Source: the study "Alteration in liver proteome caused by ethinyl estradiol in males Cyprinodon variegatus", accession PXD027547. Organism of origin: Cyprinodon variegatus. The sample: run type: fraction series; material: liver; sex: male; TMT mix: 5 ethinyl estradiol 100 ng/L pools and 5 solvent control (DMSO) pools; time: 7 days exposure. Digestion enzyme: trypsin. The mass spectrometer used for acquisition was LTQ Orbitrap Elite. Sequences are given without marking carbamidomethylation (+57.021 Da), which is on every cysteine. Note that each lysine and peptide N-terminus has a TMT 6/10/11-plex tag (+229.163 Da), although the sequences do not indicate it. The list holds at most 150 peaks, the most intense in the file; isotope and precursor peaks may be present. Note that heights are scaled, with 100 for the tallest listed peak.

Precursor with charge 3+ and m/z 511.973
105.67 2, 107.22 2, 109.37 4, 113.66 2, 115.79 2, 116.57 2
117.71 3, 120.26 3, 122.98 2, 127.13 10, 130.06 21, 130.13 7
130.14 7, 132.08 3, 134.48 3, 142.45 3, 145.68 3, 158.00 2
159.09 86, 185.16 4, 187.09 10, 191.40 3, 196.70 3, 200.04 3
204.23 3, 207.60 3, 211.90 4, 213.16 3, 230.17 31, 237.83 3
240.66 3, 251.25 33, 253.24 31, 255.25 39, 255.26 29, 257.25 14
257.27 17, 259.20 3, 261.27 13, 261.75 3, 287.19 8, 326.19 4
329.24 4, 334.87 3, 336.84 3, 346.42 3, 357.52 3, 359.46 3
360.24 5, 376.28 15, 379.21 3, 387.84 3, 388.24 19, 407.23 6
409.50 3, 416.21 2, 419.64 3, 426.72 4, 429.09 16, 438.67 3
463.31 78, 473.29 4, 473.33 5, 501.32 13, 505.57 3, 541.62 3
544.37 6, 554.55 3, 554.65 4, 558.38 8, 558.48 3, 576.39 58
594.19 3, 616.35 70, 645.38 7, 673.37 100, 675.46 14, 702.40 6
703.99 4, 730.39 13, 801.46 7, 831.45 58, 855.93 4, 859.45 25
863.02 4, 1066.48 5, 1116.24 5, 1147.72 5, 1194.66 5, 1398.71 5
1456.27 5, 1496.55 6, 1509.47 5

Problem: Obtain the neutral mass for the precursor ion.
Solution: 1532.897 Da, obtained as 3 × (m/z − 1.00728).

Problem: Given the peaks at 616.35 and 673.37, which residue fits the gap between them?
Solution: The spacing of 57.02 matches glycine (G), whose residue mass is 57.02.

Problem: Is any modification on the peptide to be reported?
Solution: No, there is none to report.

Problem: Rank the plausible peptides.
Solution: GTLDGWVLSK
P(correct): 99%

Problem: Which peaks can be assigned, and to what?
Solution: reporter ion = 127.13, reporter ion = 130.13, reporter ion = 130.14, imm. W = 159.09, internal VL-28 = 185.16, internal VL = 213.16, whole tag = 230.17, a1 = 259.20, b1 = 287.19, a2 = 360.24, y1 = 376.28, b2 = 388.24, y2 = 463.31, a3 = 473.33, b3 = 501.32, y3-18 = 558.38, y3 = 576.39, b4 = 616.35, a5 = 645.38, b5 = 673.37, y4 = 675.46, a6 = 831.45, b6 = 859.45

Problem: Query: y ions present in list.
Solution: y1, y2, y3 and y4.

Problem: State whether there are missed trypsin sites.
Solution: No site was missed.

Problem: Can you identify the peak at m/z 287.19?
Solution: The ion b1 accounts for m/z 287.19: the first residue (G), charge 1+.